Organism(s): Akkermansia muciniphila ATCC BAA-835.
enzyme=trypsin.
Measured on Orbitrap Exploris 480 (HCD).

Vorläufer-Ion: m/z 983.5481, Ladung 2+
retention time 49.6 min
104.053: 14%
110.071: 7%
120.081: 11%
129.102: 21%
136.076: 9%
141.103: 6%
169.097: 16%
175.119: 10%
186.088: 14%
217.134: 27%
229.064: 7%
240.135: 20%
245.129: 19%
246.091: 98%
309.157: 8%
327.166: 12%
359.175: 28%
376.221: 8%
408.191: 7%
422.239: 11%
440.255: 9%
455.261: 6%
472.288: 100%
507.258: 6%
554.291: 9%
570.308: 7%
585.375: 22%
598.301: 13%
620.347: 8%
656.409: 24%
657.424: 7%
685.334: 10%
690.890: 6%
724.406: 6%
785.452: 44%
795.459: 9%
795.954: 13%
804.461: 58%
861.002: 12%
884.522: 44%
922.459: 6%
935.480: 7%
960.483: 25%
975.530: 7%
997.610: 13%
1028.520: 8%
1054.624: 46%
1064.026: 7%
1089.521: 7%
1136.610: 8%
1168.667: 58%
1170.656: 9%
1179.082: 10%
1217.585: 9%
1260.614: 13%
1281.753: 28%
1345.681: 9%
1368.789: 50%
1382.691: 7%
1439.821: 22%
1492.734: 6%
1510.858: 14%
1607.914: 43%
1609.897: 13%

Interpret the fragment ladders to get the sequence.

The precursor m/z of 983.5481 at charge 2+ translates to a neutral mass of 1965.082 Da.

With water plus a proton (19.018) as the starting point, the y ladder from the C-terminus reads:
y1 175.119: +156.101 = R
y? 472.288: +297.169 = a gap that this step does not resolve
y? 585.375: +113.087 = L/I
y? 656.409: +71.034 = A
y? 785.452: +129.043 = E
y? 884.522: +99.070 = V
y? 997.610: +113.088 = L/I
y? 1054.624: +57.014 = G
y? 1168.667: +114.043 = N
y? 1281.753: +113.086 = L/I
y? 1368.789: +87.036 = S
y? 1439.821: +71.032 = A
y? 1510.858: +71.037 = A
y? 1607.914: +97.056 = P
Subtract the last y ion from the whole peptide (MH+): 358.17 = a gap that this step does not resolve

Reading from the N-terminal end, the b series starts at a proton (1.007):
b2 246.091: +245.084 = a gap that may be M + N (this step gives no order)
b3 359.175: +113.084 = L/I
b? 598.301: +239.126 = a gap that this step does not resolve
b? 685.334: +87.033 = S

So far the sequence reads {245.084}LPAASLNGLVEAL{297.169}R, with masses in place of the unread parts. L stands for leucine or isoleucine, which have the same mass.

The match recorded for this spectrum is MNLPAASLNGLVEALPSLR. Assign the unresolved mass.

245.084 = MN (calculated 245.083)
297.169 = PSL (calculated 297.169)
Its calculated mass is 1965.072 Da, and the precursor gives 1965.082.

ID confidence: almost certain
Peak annotations: 472.288 y4, 246.091 b2, 804.461 y16(2+), 1168.667 y11, 1368.789 y13, 1054.624 y10, 884.522 y8, 785.452 y7, 1607.914 y16, 359.175 b3, 1281.753 y12, 656.409 y6, 1439.821 y14, 585.375 y5, 240.135 int PAA, 169.097 int PA, 1510.858 y15, 104.053 imm(M), 997.610 y9, 598.301 b6, 795.954 y16-NH3(2+), 327.166 int PAAS, 861.002 y17(2+), 175.119 y1, 685.334 b7, 554.291 int PAASLN, 795.459 y16-H2O(2+), 570.308 a6, 229.064 b2-NH3, 141.103 int PA-CO, 455.261 y4-NH3
Apparently also in the isolation window: ANPFYTEAWYTLFKQEPQDLMGATK, charge 3, m/z 983.81; its peaks: 186.088 b2, 376.221 y4, 507.258 y5, 620.347 y6, 960.483 y9, 1089.521 y10, 1217.585 y11, 1345.681 y12